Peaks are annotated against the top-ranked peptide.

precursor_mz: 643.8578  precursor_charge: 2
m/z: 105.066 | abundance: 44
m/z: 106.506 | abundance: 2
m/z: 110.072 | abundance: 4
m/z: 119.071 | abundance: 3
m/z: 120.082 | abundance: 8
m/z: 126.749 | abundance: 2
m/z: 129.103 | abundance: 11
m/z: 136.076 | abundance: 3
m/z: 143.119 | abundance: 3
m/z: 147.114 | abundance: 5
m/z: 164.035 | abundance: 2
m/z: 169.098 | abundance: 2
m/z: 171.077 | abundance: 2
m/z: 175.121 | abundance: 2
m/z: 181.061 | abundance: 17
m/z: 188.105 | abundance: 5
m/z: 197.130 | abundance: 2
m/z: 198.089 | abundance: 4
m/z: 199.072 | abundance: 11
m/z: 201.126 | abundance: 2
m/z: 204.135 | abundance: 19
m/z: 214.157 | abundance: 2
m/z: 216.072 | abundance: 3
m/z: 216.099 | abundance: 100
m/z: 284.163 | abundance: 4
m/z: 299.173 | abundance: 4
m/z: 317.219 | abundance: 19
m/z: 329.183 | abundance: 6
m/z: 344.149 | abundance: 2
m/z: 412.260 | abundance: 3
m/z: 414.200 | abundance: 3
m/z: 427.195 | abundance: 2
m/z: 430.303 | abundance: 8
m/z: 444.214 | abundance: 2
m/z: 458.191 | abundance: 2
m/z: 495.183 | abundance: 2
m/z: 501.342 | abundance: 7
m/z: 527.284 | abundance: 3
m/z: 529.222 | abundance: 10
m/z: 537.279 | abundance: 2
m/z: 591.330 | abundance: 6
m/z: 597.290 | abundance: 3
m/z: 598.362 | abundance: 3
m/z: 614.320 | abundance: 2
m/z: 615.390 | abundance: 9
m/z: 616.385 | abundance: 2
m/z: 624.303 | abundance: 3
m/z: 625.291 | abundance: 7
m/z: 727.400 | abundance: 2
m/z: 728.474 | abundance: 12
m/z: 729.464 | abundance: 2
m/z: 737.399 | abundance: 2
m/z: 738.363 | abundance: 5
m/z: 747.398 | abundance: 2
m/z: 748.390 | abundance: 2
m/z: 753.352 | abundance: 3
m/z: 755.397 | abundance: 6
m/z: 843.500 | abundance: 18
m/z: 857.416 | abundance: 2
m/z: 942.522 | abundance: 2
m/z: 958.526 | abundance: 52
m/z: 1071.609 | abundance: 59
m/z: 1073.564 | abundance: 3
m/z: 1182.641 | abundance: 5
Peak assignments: y1 +K 147.114; y2 +G 204.135; y3 +L 317.219; y4 +L 430.303; y5 +A 501.342; y6 +N 615.390; y7 +L 728.474; y8 +D 843.500; y9 +D 958.526; y10 +I 1071.609; b2 +SQ 216.099; b3 +I 329.183; b4 +D 444.214; b8 857.416; y1-H2O 129.103; y6-NH3 598.362; y11-NH3 1182.641; y11-H2O²⁺ 591.330; b2-H2O 198.089; b2-NH3 199.072; a2 188.105; int. LNA 299.173; int. IDD 344.149; int. LNAL 412.260; int. DLNA 414.200; int. DDLN 458.191
Shortlist:
- SQIDDLNALLGK (near certain, 99%)
Modifications: none | Chemical formula: C55H95N15O20 | Precursor error: +10.3 ppm | Explained intensity: 69% | Bonds covered: 10 of 11 | Protein: Phosphoenolpyruvate synthase (C3Y92_12885, A0A4P6HLI7) | Residues: 814-825 | Precursor neutral mass: 1285.701 Da

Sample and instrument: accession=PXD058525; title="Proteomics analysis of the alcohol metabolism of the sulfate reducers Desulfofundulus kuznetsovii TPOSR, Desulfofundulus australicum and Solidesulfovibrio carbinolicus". Conditions of this sample: material: cells; genotype: wild type; treatment: electron donor: methanol; dose: 20 mM; medium: sulfate basal medium with cobalt and vitamin B12; time: mid-exponential phase. Protease: trypsin. Mass spectrometer: Orbitrap Exploris 480. Fragmentation method: HCD.